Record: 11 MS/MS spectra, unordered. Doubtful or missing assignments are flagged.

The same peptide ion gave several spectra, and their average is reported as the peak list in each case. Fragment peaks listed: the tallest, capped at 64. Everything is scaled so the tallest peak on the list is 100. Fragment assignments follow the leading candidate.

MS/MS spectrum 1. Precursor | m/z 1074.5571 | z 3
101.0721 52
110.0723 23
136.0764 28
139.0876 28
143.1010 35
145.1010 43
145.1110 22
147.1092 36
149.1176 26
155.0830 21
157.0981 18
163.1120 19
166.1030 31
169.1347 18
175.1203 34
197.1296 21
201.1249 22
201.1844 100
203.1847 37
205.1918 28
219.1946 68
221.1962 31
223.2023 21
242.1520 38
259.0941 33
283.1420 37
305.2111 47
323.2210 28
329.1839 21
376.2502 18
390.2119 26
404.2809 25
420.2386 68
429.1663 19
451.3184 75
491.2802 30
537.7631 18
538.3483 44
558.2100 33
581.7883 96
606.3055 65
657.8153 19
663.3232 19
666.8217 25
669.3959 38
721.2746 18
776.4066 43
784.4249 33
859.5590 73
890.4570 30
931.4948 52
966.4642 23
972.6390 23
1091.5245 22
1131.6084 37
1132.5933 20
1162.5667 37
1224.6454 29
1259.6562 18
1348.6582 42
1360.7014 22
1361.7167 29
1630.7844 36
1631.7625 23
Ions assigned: 451.32 y1 +K(+304.21), 538.35 y2 +S, 669.40 y3 +M, 784.42 y4 +D, 931.49 y5 +F, 1131.61 y7 +SI, 1259.66 y8 +Q, 1360.70 y9 +T, 420.24 b1 +(+304.21)-D, 491.28 b2 +A, 101.07 immonium Q, 305.21 whole tag, 1132.59 y7 13C, 1361.72 y9 13C
What it could be:
1) (+304.21)-DANGINSNATSASLQLTQSIFDMSK(+304.21) [90%]
Protein's organism: Escherichia coli

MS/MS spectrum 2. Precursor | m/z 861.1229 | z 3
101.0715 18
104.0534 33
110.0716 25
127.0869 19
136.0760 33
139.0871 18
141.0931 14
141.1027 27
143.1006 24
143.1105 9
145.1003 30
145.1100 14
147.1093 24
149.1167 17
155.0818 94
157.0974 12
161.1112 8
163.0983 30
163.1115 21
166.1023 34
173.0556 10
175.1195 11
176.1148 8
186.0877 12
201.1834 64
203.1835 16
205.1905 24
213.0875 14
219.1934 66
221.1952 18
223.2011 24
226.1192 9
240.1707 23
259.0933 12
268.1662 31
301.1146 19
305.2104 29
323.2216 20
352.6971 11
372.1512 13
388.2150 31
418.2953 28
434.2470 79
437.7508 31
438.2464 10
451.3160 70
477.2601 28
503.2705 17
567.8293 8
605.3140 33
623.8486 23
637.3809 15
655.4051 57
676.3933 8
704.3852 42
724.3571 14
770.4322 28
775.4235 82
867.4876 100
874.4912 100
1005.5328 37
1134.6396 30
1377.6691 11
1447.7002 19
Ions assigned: 451.32 y1 +K(+304.21), 655.41 y3 +GF, 770.43 y4 +N(+0.98), 867.49 y5 +P, 434.25 y5++, 1134.64 y8 +PGL, 567.83 y8++, 477.26 b2 +(+304.21)-GD, 605.31 b3 +Q, 704.39 b4 +V, 775.42 b5 +A, 874.49 b6 +V, 1005.53 b7 +M, 1447.70 b12, 676.39 a4, 127.09 int PG-CO, 155.08 int PG, 173.06 int N(+0.98)G, 186.09 int GQ, 213.09 int PN(+0.98), 226.12 int APG, 268.17 int PGL, 301.11 int N(+0.98)GQ, 372.15 int AN(+0.98)GQ, 101.07 immonium Q, 104.05 immonium M, 305.21 whole tag
What it could be:
1) (+304.21)-GDQVAVMAN(+0.98)GQAPGLPN(+0.98)GFK(+304.21) [99%]
Protein's organism: Escherichia coli

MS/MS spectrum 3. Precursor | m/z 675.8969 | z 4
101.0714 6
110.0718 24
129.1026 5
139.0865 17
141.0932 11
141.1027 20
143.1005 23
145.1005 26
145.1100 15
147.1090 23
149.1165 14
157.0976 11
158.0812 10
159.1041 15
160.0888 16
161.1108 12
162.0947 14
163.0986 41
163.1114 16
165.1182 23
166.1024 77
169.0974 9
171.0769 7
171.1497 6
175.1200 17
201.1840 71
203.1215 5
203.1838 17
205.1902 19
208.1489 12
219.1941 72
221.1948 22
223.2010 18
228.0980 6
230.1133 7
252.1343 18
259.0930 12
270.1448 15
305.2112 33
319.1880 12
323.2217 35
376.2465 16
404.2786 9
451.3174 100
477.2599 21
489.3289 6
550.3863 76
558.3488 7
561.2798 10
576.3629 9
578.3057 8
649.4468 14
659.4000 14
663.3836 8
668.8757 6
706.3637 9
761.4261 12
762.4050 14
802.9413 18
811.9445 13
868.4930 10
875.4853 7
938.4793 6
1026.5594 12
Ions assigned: 451.32 y1 +K(+304.21), 550.39 y2 +V, 649.45 y3 +V, 477.26 b2 +(+304.21)-GD, 578.31 b3 +T, 706.36 b5 +AG, 761.43 b11++, 811.94 b12++ +T, 868.49 b13++ +L, 1026.56 b17++, 668.88 b9-NH3++, 802.94 b12-H2O++, 230.11 int TAG, 252.13 int PAT-H2O, 270.14 int PAT, 305.21 whole tag
What it could be:
1) (+304.21)-GDTAGTGGK(+304.21)PATLSTGAVVK(+304.21) [90%]
Protein's organism: Escherichia coli

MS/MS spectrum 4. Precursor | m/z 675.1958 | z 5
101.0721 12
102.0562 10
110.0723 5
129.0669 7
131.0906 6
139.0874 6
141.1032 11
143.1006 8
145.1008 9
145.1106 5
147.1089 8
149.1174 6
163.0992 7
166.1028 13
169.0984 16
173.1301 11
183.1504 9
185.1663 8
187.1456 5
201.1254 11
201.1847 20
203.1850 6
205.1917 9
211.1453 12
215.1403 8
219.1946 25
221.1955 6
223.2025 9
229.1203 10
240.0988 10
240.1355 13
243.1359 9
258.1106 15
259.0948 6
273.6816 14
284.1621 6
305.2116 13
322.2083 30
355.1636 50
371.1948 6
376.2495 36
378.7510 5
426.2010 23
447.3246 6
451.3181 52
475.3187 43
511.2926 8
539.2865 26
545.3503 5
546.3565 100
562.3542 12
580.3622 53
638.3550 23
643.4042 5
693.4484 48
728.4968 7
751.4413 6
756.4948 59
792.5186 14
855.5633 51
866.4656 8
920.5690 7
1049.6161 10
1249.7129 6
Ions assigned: 451.32 y1 +K(+304.21), 580.36 y2 +E, 693.45 y3 +I, 792.52 y4 +V, 920.57 y5 +Q, 1049.62 y6 +E, 376.25 b1 +(+304.21)-A, 475.32 b2 +V, 546.36 b3 +A, 643.40 b4 +P, 756.49 b5 +L, 855.56 b6 +V, 562.35 y2-H2O, 447.32 a2, 728.50 a5, 141.10 int AP-CO, 169.10 int AP, 173.13 int LS-CO, 183.15 int PL-CO, 187.15 int TL-CO, 201.13 int LS, 211.15 int PL, 215.14 int TL, 229.12 int LD, 240.10 int EQ-H2O, 240.14 int PAA, 243.14 int IE, 258.11 int EQ, 355.16 int PAAD, 371.19 int IEQ, 426.20 int PAADA, 539.29 int PAADAL, 101.07 immonium Q, 102.06 immonium E, 305.21 whole tag
What it could be:
1) (+304.21)-AVAPLVPAADALVLDSTTLSIEQVIEK(+304.21) [99%]
Protein's organism: Escherichia coli

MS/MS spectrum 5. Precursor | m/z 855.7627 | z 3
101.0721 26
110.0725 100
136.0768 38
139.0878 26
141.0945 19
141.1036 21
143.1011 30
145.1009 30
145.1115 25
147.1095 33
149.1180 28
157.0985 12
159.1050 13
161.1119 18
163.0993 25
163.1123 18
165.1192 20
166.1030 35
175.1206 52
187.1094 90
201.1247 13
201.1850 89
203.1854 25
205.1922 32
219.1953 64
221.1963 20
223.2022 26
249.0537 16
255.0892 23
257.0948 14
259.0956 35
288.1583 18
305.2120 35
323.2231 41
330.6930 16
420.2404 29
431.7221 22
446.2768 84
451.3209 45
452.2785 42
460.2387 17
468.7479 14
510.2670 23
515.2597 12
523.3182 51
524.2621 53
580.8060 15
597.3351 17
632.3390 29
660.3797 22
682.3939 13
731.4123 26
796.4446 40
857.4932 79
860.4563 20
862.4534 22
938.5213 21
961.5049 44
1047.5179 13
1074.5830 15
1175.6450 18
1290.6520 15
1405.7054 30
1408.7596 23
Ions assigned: 175.12 y1 +R, 446.28 y4 +GTL, 632.34 y6 +AD, 731.41 y7 +V, 860.46 y8 +E, 961.50 y9 +T, 1074.58 y10 +L, 1175.65 y11 +T, 1290.65 y12 +D, 1405.71 y13 +N(+0.98), 452.28 b1 +(+304.21)-F, 523.32 b2 +A, 660.38 b3 +H, 330.69 b3++, 862.45 b5 +SN(+0.98), 431.72 b5++, 460.24 b6++ +G, 1047.52 b7 +Q, 524.26 b7++, 580.81 b8++ +L, 515.26 b7-H2O++, 101.07 immonium Q, 110.07 immonium H, 305.21 whole tag
What it could be:
1) (+304.21)-FAHSN(+0.98)GQLN(+0.98)DTLTEVADGTLR [99%]
Protein's organism: Escherichia coli

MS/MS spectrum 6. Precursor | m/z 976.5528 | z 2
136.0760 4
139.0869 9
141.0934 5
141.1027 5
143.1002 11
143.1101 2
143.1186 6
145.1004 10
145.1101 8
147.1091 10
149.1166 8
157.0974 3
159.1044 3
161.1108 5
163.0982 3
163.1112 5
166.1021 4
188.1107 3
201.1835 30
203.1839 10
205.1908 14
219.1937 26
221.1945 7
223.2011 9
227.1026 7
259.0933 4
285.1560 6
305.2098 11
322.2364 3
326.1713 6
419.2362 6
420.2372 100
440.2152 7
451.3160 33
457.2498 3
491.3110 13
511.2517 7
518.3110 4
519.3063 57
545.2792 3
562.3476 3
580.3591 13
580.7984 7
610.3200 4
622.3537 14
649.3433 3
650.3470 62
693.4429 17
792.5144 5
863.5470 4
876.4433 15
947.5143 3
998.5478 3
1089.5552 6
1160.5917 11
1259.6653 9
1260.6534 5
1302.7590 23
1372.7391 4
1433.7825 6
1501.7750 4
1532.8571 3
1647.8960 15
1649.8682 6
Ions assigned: 451.32 y1 +K(+304.21), 580.36 y2 +E, 693.44 y3 +L, 792.51 y4 +V, 863.55 y5 +A, 1302.76 y9, 1433.78 y10 +M, 1532.86 y11 +V, 420.24 b1 +(+304.21)-D, 519.31 b2 +V, 650.35 b3 +M, 876.44 b5 +PE, 1089.56 b7 +VN, 1160.59 b8 +A, 1259.67 b9 +V, 1372.74 b10 +L, 1501.78 b11 +E, 562.35 y2-H2O, 491.31 a2, 622.35 a3, 227.10 int PE, 285.16 int VNA, 326.17 int PEV, 440.22 int PEVN, 511.25 int PEVNA, 610.32 int PEVNAV, 305.21 whole tag, 1260.65 b9 13C
What it could be:
1) (+304.21)-DVMPEVNAVLEK(+304.21) [99%]
Protein's organism: Escherichia coli

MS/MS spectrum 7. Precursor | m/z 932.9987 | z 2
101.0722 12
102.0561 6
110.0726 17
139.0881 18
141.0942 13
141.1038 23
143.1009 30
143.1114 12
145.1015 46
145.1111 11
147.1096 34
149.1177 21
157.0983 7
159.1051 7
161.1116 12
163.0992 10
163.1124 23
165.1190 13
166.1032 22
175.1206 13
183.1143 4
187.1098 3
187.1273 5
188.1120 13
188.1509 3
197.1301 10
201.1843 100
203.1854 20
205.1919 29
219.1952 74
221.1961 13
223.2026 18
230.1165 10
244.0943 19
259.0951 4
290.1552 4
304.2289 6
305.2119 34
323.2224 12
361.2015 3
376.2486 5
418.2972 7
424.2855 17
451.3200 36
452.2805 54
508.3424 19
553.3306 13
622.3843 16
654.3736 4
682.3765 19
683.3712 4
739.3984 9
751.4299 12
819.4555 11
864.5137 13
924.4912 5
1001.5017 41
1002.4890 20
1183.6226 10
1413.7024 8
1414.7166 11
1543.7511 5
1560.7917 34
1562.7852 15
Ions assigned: 451.32 y1 +K(+304.21), 508.34 y2 +G, 622.38 y3 +N, 751.43 y4 +E, 864.51 y5 +I, 1183.62 y8 +GFD, 1413.70 y10 +TE, 452.28 b1 +(+304.21)-F, 553.33 b2 +T, 682.38 b3 +E, 739.40 b4 +G, 1001.50 b6 +FD, 424.29 a1, 654.37 a3, 924.49 p-NH3++, 102.06 immonium E, 305.21 whole tag, 683.37 b3 13C, 1002.49 b6 13C, 1414.72 y10 13C
What it could be:
1) (+304.21)-FTEGFDIENGK(+304.21) [99%]
Protein's organism: Escherichia coli

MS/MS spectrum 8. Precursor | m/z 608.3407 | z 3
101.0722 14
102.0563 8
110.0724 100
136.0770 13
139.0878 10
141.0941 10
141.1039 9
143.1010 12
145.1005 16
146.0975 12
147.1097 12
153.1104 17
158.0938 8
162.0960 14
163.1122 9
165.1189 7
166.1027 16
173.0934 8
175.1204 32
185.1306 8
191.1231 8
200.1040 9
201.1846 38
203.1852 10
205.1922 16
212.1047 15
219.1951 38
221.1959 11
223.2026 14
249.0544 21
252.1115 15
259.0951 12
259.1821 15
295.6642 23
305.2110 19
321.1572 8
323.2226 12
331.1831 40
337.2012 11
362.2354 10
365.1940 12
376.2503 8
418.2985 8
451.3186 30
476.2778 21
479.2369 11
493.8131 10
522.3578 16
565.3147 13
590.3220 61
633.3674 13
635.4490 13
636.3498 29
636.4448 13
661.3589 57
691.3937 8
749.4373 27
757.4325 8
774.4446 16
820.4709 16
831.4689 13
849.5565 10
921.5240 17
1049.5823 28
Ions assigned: 175.12 y1 +R, 565.31 y4 +QVY, 636.35 y5 +A, 749.44 y6 +L, 820.47 y7 +A, 921.52 y8 +T, 1049.58 y10 +GA, 362.24 b1 +(+304.21)-G, 476.28 b2 +N, 590.32 b3 +N, 661.36 b4 +A, 774.44 b5 +L, 831.47 b6 +G, 158.09 y1-NH3, 321.16 y2-NH3, 633.37 a4, 101.07 immonium Q, 136.08 immonium Y, 305.21 whole tag
What it could be:
1) (+304.21)-GNNALGATALAQVYR [99%]
Protein's organism: Escherichia coli

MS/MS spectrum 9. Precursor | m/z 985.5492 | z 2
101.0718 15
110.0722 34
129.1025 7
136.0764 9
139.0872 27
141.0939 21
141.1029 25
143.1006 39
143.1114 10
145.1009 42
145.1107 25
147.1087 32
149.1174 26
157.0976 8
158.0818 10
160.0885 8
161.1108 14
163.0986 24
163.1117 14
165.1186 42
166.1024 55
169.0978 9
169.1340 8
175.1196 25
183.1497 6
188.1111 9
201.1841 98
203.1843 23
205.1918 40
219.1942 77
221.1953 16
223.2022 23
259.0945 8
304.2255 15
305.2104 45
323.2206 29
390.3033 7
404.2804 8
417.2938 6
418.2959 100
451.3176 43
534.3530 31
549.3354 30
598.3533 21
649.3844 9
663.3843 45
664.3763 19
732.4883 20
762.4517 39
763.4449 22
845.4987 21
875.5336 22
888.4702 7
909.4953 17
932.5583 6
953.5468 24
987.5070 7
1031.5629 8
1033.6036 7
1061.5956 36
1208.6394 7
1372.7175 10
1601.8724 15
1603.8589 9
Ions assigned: 451.32 y1 +K(+304.21), 598.35 y2 +M(+15.99), 909.50 y5 +PVD, 1208.64 y8 +LGE, 418.30 b1 +(+304.21)-I, 549.34 b2 +M, 663.38 b3 +N, 762.45 b4 +V, 875.53 b5 +L, 932.56 b6 +G, 1061.60 b7 +E, 1372.72 b10 +PVD, 534.35 y2-CH4SO, 649.38 y3-CH4SO, 845.50 y5-CH4SO, 1031.56 y7-CH4SO, 390.30 a1, 1033.60 a7, 953.55 p-CH4SO++, 305.21 whole tag, 664.38 b3 13C, 763.44 b4 13C
What it could be:
1) (+304.21)-IMNVLGEPVDM(+15.99)K(+304.21) [99%]
Protein's organism: Escherichia coli

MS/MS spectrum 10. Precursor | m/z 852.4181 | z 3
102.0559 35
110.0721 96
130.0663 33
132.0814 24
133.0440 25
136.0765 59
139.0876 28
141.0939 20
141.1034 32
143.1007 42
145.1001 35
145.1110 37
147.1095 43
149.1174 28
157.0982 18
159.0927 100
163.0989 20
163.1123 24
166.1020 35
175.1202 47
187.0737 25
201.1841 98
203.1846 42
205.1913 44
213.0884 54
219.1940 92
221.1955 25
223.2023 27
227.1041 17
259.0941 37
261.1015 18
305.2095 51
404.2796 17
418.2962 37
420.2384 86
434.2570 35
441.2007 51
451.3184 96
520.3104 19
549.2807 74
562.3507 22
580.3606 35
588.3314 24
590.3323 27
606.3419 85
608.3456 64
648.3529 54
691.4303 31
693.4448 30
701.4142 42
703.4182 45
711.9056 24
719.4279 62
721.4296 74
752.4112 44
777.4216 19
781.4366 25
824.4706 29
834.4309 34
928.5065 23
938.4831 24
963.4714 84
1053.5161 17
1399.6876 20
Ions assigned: 451.32 y1 +K(+304.21), 580.36 y2 +E, 752.41 y4 +GD, 938.48 y5 +W, 1053.52 y6 +N(+0.98), 434.26 b1 +(+304.21)-E, 549.28 b2 +D, 648.35 b3 +V, 834.43 b4 +W, 963.47 b5 +E, 562.35 y2-H2O, 441.20 int PDLD, 102.06 immonium E, 159.09 immonium W, 305.21 whole tag
What it could be:
1) (+304.21)-EDVWEPDLDVN(+0.98)WGDEK(+304.21) [99%]
Protein's organism: Escherichia coli

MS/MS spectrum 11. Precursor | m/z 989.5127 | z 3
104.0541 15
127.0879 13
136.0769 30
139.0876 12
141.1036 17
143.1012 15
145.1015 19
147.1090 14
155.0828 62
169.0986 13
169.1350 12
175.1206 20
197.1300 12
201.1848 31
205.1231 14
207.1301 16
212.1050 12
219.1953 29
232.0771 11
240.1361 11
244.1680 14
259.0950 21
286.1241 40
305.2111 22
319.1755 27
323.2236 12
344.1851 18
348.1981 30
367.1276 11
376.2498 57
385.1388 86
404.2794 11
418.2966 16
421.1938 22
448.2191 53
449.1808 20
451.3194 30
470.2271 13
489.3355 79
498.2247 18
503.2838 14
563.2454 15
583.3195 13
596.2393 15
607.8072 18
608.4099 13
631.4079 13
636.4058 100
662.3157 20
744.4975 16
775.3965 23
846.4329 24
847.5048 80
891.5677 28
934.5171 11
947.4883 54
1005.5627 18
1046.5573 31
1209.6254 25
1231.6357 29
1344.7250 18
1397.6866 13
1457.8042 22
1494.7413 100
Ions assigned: 175.12 y1 +R, 319.18 y3 +GS, 448.22 y4 +E, 563.25 y5 +D, 662.32 y6 +V, 775.40 y7 +L, 846.43 y8 +A, 947.49 y9 +T, 1046.56 y10 +V, 1209.63 y11 +Y, 376.25 b1 +(+304.21)-A, 489.34 b2 +I, 636.41 b3 +F, 847.50 b5 +PN, 608.41 a3, 104.05 immonium M, 136.08 immonium Y, 305.21 whole tag
What it could be:
1) (+304.21)-AIFPNPNGDLLPGM(+15.99)YVTALVDEGSR [50%]
2) (+304.21)-AIFPNP(+15.99)NGDLLPGMYVTALVDEGSR [50%]
Positional isomers that this scan does not fully resolve.
Protein's organism: Escherichia coli

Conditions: Sample: Escherichia coli. The fragmentation method was HCD.